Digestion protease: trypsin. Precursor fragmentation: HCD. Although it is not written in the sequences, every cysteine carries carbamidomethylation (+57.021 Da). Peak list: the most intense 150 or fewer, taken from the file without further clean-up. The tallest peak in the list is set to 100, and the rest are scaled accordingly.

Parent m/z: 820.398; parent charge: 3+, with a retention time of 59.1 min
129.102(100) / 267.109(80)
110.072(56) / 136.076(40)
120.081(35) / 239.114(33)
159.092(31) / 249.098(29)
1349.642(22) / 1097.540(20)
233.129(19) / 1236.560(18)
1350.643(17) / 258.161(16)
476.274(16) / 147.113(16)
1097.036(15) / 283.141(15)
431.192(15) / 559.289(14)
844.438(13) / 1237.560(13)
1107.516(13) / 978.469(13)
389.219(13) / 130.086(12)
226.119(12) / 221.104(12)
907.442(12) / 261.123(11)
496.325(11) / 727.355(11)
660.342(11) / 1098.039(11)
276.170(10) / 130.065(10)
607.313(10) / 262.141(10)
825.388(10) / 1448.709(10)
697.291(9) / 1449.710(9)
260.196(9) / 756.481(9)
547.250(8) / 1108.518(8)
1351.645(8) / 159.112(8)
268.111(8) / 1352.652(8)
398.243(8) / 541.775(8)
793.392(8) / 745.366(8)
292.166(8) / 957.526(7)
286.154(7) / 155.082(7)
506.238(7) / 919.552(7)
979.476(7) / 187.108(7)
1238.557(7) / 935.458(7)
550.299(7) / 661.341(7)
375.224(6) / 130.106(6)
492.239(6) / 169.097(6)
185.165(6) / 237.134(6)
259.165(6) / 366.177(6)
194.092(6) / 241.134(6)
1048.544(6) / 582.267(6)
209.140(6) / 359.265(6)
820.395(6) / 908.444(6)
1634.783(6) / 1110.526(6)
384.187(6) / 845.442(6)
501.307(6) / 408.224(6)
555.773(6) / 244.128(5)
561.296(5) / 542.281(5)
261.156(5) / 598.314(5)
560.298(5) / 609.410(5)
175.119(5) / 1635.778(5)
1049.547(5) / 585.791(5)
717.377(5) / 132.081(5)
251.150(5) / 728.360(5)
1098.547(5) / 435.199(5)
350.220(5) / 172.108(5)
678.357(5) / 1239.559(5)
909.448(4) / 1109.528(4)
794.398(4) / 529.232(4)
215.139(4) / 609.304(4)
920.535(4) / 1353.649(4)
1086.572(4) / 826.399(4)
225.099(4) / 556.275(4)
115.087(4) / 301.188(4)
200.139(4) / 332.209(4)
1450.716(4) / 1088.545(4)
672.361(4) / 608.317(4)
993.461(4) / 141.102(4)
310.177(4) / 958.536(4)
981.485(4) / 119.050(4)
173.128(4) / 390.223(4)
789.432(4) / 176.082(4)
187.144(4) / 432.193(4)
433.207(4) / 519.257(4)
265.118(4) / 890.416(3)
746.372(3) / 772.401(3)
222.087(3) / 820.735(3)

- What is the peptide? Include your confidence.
  HEPAFDKWVIEEANWMTLDK (confidence 0.99)

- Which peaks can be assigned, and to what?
  - 129.102: y1-H2O
- 267.109: b2
- 110.072: H immonium
- 120.081: F immonium
- 239.114: a2
- 159.092: W immonium
- 249.098: b2-H2O
- 1349.642: y11
- 1097.540: y18^2+i
- 1236.560: y10
- 1350.643: y11+i
- 258.161: internal WV-CO
- 476.274: y4
- 147.113: y1
- 1097.036: y18^2
- 431.192: internal PAFD
- 559.289: internal PAFDK
- 1237.560: y10+i
- 1107.516: y9
- 978.469: y8
- 130.086: y1-NH3
- 907.442: y7
- 1098.039: y18^2+2i
- 607.313: y5
- 262.141: y2
- 825.388: b7
- 1448.709: y12
- 697.291: b6
- 1449.710: y12+i
- 1108.518: y9+i
- 1351.645: y11+2i
- 268.111: b2+i
- 1352.652: y11+3i
- 793.392: y6
- 745.366: internal PAFDKW
- 286.154: internal WV
- 506.238: b8^2
- 979.476: y8+i
- 1238.557: y10+2i
- 375.224: y3
- 130.106: y1-H2O+i
- 169.097: internal PA
- 259.165: internal WV-CO+i
- 582.267: b5
- 820.395: precursor^3
- 908.444: y7+i
- 1634.783: y13
- 1110.526: y9+3i
- 555.773: b9^2
- 244.128: y2-H2O
- 1635.778: y13+i
- 1098.547: y18^2+3i
- 435.199: b4
- 1239.559: y10+3i
- 909.448: y7+2i
- 1109.528: y9+2i
- 794.398: y6+i
- 215.139: internal TL
- 826.399: b7+i
- 556.275: b9^2+i
- 1450.716: y12+2i
- 608.317: y5+i
- 993.461: b8-H2O
- 141.102: internal PA-CO
- 187.144: internal TL-CO
- 432.193: internal PAFD+i
- 890.416: y7-NH3
- 746.372: internal PAFDKW+i
- 820.735: precursor^3+i

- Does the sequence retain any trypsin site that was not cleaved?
  No cut occurred after K7, so the count is 1.